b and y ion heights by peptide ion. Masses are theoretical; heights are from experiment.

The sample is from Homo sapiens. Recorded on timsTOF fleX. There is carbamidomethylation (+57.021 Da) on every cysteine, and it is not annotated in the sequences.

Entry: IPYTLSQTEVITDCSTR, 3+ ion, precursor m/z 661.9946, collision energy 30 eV
363.199 <36> <y3>
370.156 <60> <y6 2+>
426.698 <60> <y7 2+>
475.255 <60> <b4>
476.232 <38> <y8 2+>
523.229 <89> <y4>
588.339 <60> <b5>
638.256 <79> <y5>
675.371 <51> <b6>
739.304 <95> <y6>
803.430 <43> <b7>
852.388 <100> <y7>
904.477 <46> <b8>
951.456 <15> <y8>
1033.520 <45> <b9>
1080.499 <24> <y9>
1132.589 <42> <b10>
1181.547 <43> <y10>

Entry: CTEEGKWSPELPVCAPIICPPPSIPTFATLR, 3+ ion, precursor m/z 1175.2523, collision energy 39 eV
600.343 <61> <y11 2+>
648.869 <86> <y12 2+>
785.427 <51> <y14 2+>
805.457 <45> <y7>
872.887 <100> <b15 2+>
890.495 <58> <y16 2+>
926.013 <59> <y17 2+>
977.956 <51> <b17 2+>
978.399 <46> <b8>
1006.029 <69> <y18 2+>
1034.498 <23> <b18 2+>
1114.513 <61> <b19 2+>
1204.494 <39> <b10>
1296.731 <34> <y12>
1317.578 <22> <b11>
1456.762 <22> <y13>
1474.282 <45> <y26 2+>
1569.846 <18> <y14>

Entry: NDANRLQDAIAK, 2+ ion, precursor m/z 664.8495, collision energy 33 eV
402.271 <76> <y4>
927.428 <100> <b8>
998.465 <97> <b9>
1111.549 <82> <b10>
1182.586 <58> <b11>

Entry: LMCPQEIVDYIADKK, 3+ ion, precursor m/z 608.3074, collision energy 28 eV
405.162 <100> <b3>
574.356 <37> <y5>
709.880 <73> <y12 2+>
759.316 <18> <b6>
789.895 <84> <y13 2+>
852.446 <41> <y7>
855.415 <55> <y14 2+>
872.400 <9> <b7>
951.515 <52> <y8>
1086.496 <21> <b9>

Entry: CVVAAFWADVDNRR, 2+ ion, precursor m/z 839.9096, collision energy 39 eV
359.175 <92> <b3>
430.212 <73> <b4>
445.263 <74> <y3>
659.358 <81> <y5>
774.385 <40> <y6>
845.422 <42> <y7>
905.434 <73> <b8>
1020.461 <100> <b9>

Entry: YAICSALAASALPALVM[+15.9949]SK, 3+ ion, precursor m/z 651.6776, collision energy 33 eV
480.249 <65> <y4>
508.222 <42> <b4>
593.333 <56> <y5>
595.254 <35> <b5>
664.370 <75> <y6>
666.292 <75> <b6>
761.423 <100> <y7>
779.376 <19> <b7>
874.507 <30> <y8>
921.450 <35> <b9>
1008.482 <60> <b10>
1079.519 <14> <b11>
1103.613 <27> <y11>